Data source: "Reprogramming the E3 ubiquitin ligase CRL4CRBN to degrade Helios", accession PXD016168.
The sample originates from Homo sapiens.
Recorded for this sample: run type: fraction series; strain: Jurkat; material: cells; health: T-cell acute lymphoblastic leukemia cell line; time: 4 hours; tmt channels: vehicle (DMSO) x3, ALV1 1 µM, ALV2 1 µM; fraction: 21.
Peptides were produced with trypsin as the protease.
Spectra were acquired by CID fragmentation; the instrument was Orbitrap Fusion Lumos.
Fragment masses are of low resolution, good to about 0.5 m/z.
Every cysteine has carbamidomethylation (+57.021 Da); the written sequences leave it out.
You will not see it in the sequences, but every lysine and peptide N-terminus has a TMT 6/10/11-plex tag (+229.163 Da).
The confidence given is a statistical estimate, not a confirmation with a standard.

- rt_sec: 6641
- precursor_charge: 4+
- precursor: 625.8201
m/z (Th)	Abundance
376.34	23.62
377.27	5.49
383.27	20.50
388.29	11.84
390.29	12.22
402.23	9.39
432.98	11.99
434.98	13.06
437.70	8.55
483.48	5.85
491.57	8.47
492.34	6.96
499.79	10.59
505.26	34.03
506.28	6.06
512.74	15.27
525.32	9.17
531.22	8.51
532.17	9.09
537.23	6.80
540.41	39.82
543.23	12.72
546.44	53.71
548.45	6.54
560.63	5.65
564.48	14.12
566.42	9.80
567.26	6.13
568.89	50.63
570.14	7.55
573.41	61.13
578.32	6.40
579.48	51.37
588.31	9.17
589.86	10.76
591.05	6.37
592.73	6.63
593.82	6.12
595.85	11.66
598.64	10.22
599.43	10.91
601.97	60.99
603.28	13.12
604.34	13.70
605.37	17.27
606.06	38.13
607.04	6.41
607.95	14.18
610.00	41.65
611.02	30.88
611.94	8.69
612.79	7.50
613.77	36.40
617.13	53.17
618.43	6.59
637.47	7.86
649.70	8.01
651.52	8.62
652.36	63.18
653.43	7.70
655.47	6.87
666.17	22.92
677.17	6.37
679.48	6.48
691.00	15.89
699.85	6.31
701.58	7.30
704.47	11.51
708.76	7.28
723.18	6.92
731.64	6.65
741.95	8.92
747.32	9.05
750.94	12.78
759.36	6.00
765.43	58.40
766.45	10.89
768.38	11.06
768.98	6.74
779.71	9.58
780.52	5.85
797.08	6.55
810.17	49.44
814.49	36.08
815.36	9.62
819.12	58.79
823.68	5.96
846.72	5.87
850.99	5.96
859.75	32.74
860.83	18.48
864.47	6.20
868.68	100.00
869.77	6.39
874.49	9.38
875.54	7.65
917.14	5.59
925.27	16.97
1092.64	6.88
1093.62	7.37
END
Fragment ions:
* 390.29 = y(3) +QSR
* 505.26 = y(4) +D
* 652.36 = y(5) +M[Oxidation]
* 765.43 = y(6) +L
* 383.27 = y(6)^2+
* 864.47 = y(7) +V
* 432.98 = y(7)^2+
* 917.14 = y(15)^2+
* 531.22 = b(2) +WD
* 768.38 = b(10)^2+
* 819.12 = b(11)^2+ +T
* 546.44 = b(11)^3+
* 868.68 = b(12)^2+ +V
* 579.48 = b(12)^3+
* 925.27 = b(13)^2+ +L
* 617.13 = b(13)^3+
* 388.29 = a(1)
* 747.32 = y(6)-H2O or b(16)^3+
* 506.28 = y(4) M+1
* 653.43 = y(5) M+1
* 766.45 = y(6) M+1
Ranking:
1. WDHLQRPFPETVLM[Oxidation]DQSR (0.98)
Mods: oxidation on M14
Elemental formula: C108[13C]4H171N30[15N]O32S
Share of listed intensity explained: 36%
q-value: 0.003
Protein match: T-complex protein 11-like protein 1 (TCP11L1, Q9NUJ3)
Species: Homo sapiens
Residues whose order the peaks leave open: W1-D2, L4-E10, Q16-R18